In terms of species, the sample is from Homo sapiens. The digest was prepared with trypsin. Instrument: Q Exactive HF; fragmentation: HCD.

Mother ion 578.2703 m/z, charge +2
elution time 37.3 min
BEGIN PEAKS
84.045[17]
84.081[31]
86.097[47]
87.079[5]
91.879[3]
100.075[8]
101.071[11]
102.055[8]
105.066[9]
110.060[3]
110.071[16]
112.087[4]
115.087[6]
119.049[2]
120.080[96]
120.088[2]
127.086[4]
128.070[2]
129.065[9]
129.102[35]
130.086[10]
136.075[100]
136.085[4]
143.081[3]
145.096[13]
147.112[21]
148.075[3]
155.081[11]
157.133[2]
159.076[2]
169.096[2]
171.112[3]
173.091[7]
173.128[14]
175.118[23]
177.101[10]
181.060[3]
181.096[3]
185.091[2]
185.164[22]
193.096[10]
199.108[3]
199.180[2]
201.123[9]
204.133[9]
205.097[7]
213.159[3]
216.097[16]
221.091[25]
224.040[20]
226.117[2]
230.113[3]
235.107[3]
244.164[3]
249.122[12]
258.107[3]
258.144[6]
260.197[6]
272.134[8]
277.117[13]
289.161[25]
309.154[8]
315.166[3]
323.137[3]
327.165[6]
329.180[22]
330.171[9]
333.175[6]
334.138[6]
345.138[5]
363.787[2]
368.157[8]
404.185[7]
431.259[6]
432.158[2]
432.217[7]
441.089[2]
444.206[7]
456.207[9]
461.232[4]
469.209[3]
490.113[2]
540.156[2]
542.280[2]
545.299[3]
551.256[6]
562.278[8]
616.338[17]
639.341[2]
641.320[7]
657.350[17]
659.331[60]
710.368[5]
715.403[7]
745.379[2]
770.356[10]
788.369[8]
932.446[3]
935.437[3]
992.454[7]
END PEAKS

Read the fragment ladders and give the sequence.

The precursor ion at m/z 578.2703 carries charge 2+, so its neutral mass is 1154.526 Da.

Starting from water plus a proton (19.018), the y series reads from the C-terminus:
y1 147.112: +128.094 = K
y2 204.133: +57.021 = G
y3 333.175: +129.042 = E
y4 461.232: +128.057 = Q
y5 562.278: +101.046 = T
y6 659.331: +97.053 = P
y7 788.369: +129.038 = E
y8 935.437: +147.068 = F
y9 992.454: +57.017 = G
From the final y ion to the full peptide (MH+): 163.08 = Y

The b ions, taken from the N-terminus, build up from a proton (1.007):
b2 221.091: +220.084 = a gap that could be G + Y
b3 368.157: +147.066 = F

The peptide comes out as YGFEPTQEGK, calculated mass 1154.524 Da.

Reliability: 0.99
Identified fragments: {"84.045": "Imm-E-18", "84.081": "Imm-K-17", "101.071": "Imm-Q", "102.055": "Imm-E", "120.080": "Imm-F", "129.102": "y1-18", "130.086": "y1-17", "136.075": "Imm-Y", "147.112": "y1", "193.096": "a2", "204.133": "y2", "221.091": "b2", "309.154": "PTQ-18 internal", "315.166": "y3-18", "327.165": "PTQ internal", "330.171": "y6(2+)", "333.175": "y3", "334.138": "GFE internal", "368.157": "b3", "444.206": "y4-17", "456.207": "EPTQ internal", "461.232": "y4", "562.278": "y5", "641.320": "y6-18", "659.331": "y6", "770.356": "y7-18", "788.369": "y7", "935.437": "y8", "992.454": "y9"}